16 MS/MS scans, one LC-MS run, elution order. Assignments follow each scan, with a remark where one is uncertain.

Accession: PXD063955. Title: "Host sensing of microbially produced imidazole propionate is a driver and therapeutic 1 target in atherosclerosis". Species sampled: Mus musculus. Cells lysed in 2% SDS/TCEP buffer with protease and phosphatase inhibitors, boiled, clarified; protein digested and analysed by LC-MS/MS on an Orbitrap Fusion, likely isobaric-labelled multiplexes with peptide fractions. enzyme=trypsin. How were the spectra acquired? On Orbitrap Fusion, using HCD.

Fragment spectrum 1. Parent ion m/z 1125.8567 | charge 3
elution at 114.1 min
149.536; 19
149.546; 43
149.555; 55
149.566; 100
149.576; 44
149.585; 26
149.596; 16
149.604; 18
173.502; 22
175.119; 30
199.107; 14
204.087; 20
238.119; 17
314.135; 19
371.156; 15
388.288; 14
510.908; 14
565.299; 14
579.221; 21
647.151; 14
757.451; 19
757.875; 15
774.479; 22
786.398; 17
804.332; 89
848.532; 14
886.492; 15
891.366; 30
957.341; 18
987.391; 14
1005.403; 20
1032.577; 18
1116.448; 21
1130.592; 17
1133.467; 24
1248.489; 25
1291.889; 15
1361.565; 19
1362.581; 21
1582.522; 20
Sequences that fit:
* QNK[TMTpro]VEEDGPTEGPTDILDQNSPQC[Carbamidomethyl]EDR | 0.90
Peak assignments: 175.119: y1, 579.221: y4, 804.332: y6, 891.366: y7, 1005.403: y8, 1133.467: y9, 1248.489: y10, 1361.565: y11, 774.479: b4, 1032.577: b6, 987.391: y8-H2O, 1116.448: y9-NH3, 757.451: b4-NH3, 886.492: b5-NH3, 565.299: b7-H2O++, 757.875: b11-NH3++, 199.107: PT internal, 314.135: PTD internal, 371.156: DGPT internal

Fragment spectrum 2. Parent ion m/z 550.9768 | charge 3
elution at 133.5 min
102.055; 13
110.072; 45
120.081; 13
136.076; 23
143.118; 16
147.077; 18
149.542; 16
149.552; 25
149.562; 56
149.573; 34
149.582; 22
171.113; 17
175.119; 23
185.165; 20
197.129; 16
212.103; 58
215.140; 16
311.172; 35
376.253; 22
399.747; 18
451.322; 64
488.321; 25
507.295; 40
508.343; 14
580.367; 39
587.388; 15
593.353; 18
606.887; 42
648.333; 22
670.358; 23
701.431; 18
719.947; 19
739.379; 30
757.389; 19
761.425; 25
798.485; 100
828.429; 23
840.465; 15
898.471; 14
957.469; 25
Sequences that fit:
* [TMTpro]-AMYSAELEK[TMTpro] as its M+1 isotope | 0.99
Peak assignments: 451.322: y1, 580.367: y2, 376.253: b1, 507.295: b2, 670.358: b3, 757.389: b4, 828.429: b5, 957.469: b6, 739.379: b4-H2O, 102.055: imm E, 136.076: imm Y

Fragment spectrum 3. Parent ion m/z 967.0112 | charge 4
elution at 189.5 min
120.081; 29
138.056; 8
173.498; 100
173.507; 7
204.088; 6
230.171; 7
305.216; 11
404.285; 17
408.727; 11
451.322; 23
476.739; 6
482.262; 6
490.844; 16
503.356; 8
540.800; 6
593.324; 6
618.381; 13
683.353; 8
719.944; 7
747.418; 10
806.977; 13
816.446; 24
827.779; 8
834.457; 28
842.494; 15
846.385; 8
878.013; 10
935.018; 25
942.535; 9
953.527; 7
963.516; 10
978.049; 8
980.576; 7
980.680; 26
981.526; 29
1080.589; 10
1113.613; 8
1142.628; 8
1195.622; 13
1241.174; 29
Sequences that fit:
* [TMTpro]-VVDESFVDTSPTGPSSAEAASSSEELPK[TMTpro]K[TMTpro] as its M+1 isotope | 0.99
Peak assignments: 451.322: y1, 980.680: y3, 490.844: y3++, 719.944: y7++, 806.977: y9++, 842.494: y10++, 878.013: y11++, 942.535: y12++, 978.049: y13++, 1113.613: y16++, 1241.174: y19++, 827.779: y19+++, 404.285: b1, 503.356: b2, 618.381: b3, 747.418: b4, 834.457: b5, 981.526: b6, 1080.589: b7, 1195.622: b8, 816.446: b5-H2O, 963.516: b6-H2O, 953.527: a6, 120.081: imm F, 305.216: cleaved tag

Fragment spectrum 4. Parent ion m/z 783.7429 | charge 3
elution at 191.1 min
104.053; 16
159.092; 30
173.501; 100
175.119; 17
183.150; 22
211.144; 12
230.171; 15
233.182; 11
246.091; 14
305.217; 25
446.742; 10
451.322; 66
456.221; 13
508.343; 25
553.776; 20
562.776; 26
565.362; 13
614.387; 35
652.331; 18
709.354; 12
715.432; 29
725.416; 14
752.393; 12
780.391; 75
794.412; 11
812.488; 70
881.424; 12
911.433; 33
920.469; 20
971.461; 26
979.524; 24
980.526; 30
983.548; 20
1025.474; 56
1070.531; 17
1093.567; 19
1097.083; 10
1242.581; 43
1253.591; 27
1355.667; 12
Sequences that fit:
* [TMTpro]-MTN[Deamidated]GAMNVEIGNPTYK[TMTpro] | 0.95
Peak assignments: 451.322: y1, 614.387: y2, 715.432: y3, 812.488: y4, 983.548: y6, 652.331: b3, 709.354: b4, 780.391: b5, 911.433: b6, 1025.474: b7, 1253.591: b9, 752.393: a5, 246.091: MN internal, 104.053: imm M, 305.217: cleaved tag

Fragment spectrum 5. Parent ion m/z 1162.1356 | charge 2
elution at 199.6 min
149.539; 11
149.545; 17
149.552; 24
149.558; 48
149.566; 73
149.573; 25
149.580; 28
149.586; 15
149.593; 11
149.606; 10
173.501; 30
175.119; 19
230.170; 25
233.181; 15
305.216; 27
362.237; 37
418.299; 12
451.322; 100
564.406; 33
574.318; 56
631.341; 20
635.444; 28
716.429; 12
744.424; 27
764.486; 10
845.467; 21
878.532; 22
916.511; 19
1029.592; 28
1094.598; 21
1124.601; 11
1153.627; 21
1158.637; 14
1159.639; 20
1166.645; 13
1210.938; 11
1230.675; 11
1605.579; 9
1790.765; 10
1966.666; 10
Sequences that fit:
* [TMTpro]-GPDGLTALEATDNQ[Deamidated]AIK[TMTpro] | 0.98
Peak assignments: 451.322: y1, 564.406: y2, 635.444: y3, 764.486: y4, 878.532: y5, 1094.598: y7, 362.237: b1, 574.318: b3, 631.341: b4, 744.424: b5, 845.467: b6, 916.511: b7, 1029.592: b8, 1158.637: b9, 716.429: a5, 1153.627: p-NH3++, 305.216: cleaved tag, 1159.639: b9 M+1

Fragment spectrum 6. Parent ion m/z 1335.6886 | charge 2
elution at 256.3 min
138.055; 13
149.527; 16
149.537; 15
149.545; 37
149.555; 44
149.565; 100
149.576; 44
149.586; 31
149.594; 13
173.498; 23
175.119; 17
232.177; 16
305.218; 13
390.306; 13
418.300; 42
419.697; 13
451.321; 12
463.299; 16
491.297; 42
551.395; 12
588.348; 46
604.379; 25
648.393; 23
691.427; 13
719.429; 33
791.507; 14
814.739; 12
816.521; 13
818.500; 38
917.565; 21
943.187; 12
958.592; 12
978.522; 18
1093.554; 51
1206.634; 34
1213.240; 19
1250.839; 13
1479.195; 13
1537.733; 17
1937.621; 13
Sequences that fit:
* [TMTpro]-LTEAVVTDYLN[Deamidated]SGNANDAVSGVR | 0.25
* [TMTpro]-LTEAVVTDYLNSGN[Deamidated]ANDAVSGVR | 0.25
* [TMTpro]-LTEAVVTDYLNSGNAN[Deamidated]DAVSGVR | 0.20
* [TMTpro]-LTEAVVTDYLNSGNANDAVSGVR as its M+1 isotope | 0.15
The 1 Da shift has two readings: isotope or deamidation.
Peak assignments (best match): 175.119: y1, 588.348: y6, 1537.733: y15, 418.300: b1, 648.393: b3, 719.429: b4, 818.500: b5, 917.565: b6, 390.306: a1, 305.218: cleaved tag

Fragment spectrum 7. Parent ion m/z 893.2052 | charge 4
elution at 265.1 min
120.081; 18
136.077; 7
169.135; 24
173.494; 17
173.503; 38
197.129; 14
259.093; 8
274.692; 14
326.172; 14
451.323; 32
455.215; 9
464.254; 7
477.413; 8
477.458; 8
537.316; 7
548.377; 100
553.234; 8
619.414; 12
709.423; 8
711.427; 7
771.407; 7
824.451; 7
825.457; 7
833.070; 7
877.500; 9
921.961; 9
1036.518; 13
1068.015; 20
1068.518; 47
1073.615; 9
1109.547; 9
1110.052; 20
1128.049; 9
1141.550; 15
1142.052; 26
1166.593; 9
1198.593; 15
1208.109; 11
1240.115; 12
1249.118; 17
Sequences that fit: unassigned

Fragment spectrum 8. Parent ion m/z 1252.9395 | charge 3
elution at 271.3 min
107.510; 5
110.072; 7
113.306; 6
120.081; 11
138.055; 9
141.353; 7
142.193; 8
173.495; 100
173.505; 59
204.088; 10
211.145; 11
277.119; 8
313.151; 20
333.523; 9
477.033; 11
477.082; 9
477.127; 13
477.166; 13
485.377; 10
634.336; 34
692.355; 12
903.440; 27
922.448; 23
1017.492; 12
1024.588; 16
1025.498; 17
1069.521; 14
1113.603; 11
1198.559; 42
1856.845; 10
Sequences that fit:
* [TMTpro]-DANSTEFEPNTPVPLVIDMPEHNPGDLGGTMR as its M+2 isotope | 0.45
* [TMTpro]-DANSTEFEPN[Deamidated]TPVPLVIDMPEHNPGDLGGTMR as its M+1 isotope | 0.05
* [TMTpro]-DANSTEFEPNTPVPLVIDMPEHN[Deamidated]PGDLGGTMR as its M+1 isotope | 0.05
The 1 Da shift has two readings: isotope or deamidation.
Peak assignments (best match): 634.336: y6, 903.440: y9, 1017.492: y10, 692.355: b4, 922.448: b6, 1069.521: b7, 1198.559: b8, 313.151: PNT internal, 110.072: imm H, 120.081: imm F

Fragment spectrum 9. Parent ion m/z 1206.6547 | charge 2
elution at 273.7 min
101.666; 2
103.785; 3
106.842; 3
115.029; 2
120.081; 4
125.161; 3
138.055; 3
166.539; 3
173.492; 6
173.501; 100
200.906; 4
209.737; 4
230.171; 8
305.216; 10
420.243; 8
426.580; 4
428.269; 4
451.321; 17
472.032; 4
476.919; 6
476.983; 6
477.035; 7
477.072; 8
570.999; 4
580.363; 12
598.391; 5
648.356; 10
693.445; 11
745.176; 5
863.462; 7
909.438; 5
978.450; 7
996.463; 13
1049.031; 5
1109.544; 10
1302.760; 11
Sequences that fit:
* [TMTpro]-DIDTC[Carbamidomethyl]SIPGVDQLIEK[TMTpro] as its M+1 isotope | 0.99
Peak assignments: 451.321: y1, 580.363: y2, 693.445: y3, 1302.760: y9, 420.243: b1, 648.356: b3, 909.438: b5, 996.463: b6, 1109.544: b7, 978.450: b6-H2O, 305.216: cleaved tag

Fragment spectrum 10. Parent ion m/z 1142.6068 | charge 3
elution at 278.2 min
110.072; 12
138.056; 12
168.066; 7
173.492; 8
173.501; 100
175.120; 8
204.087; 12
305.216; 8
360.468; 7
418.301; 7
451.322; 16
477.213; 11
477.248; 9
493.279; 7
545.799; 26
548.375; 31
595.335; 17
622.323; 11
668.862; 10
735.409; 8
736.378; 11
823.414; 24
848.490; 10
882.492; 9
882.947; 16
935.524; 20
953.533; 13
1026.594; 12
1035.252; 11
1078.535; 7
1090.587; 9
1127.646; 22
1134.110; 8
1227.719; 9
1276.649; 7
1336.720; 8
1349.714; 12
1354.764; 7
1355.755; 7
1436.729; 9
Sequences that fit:
* [TMTpro]-IYATEAHVFPVQPPFAEASDEC[Carbamidomethyl]LPK[TMTpro] as its M+1 isotope | 0.85
Peak assignments: 451.322: y1, 548.375: y2, 882.947: y13++, 418.301: b1, 882.492: b5, 953.533: b6, 1090.587: b7, 545.799: b7++, 595.335: b8++, 1336.720: b9, 668.862: b9++, 935.524: b6-H2O, 110.072: imm H, 305.216: cleaved tag

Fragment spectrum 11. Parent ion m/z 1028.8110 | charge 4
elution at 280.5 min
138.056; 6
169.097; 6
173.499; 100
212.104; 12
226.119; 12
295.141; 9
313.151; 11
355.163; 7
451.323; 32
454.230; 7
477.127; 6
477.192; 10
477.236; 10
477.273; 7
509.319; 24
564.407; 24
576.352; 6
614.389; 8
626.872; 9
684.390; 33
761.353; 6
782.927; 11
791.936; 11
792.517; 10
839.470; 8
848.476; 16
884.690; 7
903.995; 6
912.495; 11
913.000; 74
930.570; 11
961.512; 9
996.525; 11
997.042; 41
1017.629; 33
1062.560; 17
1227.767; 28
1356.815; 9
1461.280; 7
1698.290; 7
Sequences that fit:
* [TMTpro]-K[TMTpro]DEGLTN[Deamidated]GGTLEPAMPNTYGVEPLPQEVLK[TMTpro] as its M+1 isotope | 0.90
Peak assignments: 451.323: y1, 564.407: y2, 792.517: y4, 1017.629: y6, 509.319: y6++, 1227.767: y8, 614.389: y8++, 1356.815: y9, 576.352: b5++, 626.872: b6++, 684.390: b7++, 791.936: b10++, 848.476: b11++, 913.000: b12++, 997.042: b14++, 1062.560: b15++, 782.927: b10-H2O++, 839.470: b11-H2O++, 903.995: b12-H2O++, 169.097: PA internal, 212.104: PN internal, 226.119: PQ internal, 295.141: PNT-H2O internal, 313.151: PNT internal, 355.163: PQE internal, 454.230: PQEV internal

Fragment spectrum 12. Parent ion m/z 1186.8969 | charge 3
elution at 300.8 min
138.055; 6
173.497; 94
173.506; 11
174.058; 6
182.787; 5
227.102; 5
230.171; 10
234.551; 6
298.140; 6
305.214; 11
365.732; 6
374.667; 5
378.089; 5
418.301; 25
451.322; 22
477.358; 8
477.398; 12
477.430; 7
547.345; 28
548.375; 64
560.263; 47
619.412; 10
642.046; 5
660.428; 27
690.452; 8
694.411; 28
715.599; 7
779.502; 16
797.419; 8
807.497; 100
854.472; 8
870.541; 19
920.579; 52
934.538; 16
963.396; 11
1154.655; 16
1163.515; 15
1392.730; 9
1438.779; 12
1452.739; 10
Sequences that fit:
* [TMTpro]-LEFLPESASGGPEAADFSDGLSLGSSGDPQC[Carbamidomethyl]R as its M+1 isotope | 0.90
Peak assignments: 560.263: y4, 963.396: y9, 1163.515: y11, 418.301: b1, 547.345: b2, 694.411: b3, 807.497: b4, 1392.730: b11, 779.502: a4, 298.140: PEA internal, 305.214: cleaved tag

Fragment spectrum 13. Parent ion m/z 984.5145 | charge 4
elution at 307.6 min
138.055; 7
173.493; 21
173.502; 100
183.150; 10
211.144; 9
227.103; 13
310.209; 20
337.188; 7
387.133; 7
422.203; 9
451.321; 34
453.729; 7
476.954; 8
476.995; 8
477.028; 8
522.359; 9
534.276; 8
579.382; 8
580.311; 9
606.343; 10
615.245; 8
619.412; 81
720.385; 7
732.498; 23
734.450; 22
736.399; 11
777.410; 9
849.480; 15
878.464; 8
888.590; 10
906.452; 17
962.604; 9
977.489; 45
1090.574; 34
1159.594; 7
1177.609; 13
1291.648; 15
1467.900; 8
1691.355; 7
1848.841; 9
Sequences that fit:
* [TMTpro]-ATEGGGEALSGGPEC[Carbamidomethyl]EVPLMGYPGPSLQGVLPAK[TMTpro] as its M+1 isotope | 0.90
Peak assignments: 451.321: y1, 522.359: y2, 619.412: y3, 310.209: y3++, 732.498: y4, 888.590: y6, 1467.900: y12, 734.450: y12++, 606.343: b3, 720.385: b5, 777.410: b6, 906.452: b7, 977.489: b8, 1090.574: b9, 1177.609: b10, 1291.648: b12, 1159.594: b10-H2O, 183.150: PL-CO internal, 211.144: PL internal, 227.103: PE internal, 387.133: PEC[Carbamidomethyl] internal, 580.311: PGPSLQ internal, 615.245: PEC[Carbamidomethyl]EV internal

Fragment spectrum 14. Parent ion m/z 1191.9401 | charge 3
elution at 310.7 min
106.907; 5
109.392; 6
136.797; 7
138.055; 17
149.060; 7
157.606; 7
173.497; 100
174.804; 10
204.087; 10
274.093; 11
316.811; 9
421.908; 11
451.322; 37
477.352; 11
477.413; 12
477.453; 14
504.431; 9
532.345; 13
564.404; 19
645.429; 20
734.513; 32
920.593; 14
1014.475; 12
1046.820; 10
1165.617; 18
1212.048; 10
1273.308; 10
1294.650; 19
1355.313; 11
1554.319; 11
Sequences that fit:
* [TMTpro]-GGLIC[Carbamidomethyl]C[Carbamidomethyl]SIESPSQEEQEVETDWGLLK[TMTpro] as its M+1 isotope | 0.85
Peak assignments: 451.322: y1, 564.404: y2, 734.513: y4, 920.593: y5, 532.345: b3, 645.429: b4, 1165.617: b8, 1294.650: b9

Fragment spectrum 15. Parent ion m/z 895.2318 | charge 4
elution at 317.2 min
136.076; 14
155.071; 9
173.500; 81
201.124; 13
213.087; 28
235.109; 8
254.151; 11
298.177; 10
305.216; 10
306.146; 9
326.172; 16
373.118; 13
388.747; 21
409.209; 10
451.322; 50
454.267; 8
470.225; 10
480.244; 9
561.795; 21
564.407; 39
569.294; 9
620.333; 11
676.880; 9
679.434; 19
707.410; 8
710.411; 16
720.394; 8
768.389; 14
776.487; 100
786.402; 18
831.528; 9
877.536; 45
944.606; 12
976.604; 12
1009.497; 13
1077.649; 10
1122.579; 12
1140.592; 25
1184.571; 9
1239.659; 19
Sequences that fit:
* VGTETVQAPGSLVISAYAVC[Carbamidomethyl]PDITATVTPDLK[TMTpro] | 0.90
Peak assignments: 451.322: y1, 564.407: y2, 679.434: y3, 776.487: y4, 388.747: y4++, 877.536: y5, 976.604: y6, 1077.649: y7, 786.402: b8, 1140.592: b12, 1239.659: b13, 470.225: b5-H2O, 569.294: b6-H2O, 768.389: b8-H2O, 1009.497: b11-H2O, 1122.579: b12-H2O, 201.124: TV internal, 213.087: PD internal, 235.109: AY internal, 298.177: VTP internal, 306.146: AYA internal, 326.172: PDI internal, 373.118: C[Carbamidomethyl]PD internal, 454.267: PGSLV internal, 136.076: imm Y, 305.216: cleaved tag

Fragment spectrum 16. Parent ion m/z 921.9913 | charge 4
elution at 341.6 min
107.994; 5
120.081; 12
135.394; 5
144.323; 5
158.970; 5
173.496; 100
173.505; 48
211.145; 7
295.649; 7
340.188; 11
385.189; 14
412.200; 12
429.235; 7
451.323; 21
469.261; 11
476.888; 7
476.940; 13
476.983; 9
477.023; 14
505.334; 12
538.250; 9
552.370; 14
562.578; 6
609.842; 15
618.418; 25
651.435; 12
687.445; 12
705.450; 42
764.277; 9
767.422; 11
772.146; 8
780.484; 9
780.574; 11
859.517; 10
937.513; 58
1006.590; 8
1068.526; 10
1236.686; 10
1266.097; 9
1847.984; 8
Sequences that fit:
* [TMTpro]-TVISPGFTEIMPWQSVPLEESLPTC[Carbamidomethyl]QK[TMTpro] as its M+2 isotope | 0.90
Peak assignments: 451.323: y1, 937.513: y5, 469.261: y5++, 505.334: b2, 618.418: b3, 705.450: b4, 859.517: b6, 1006.590: b7, 1236.686: b9, 687.445: b4-H2O, 340.188: PLE internal, 412.200: PWQ internal, 120.081: imm F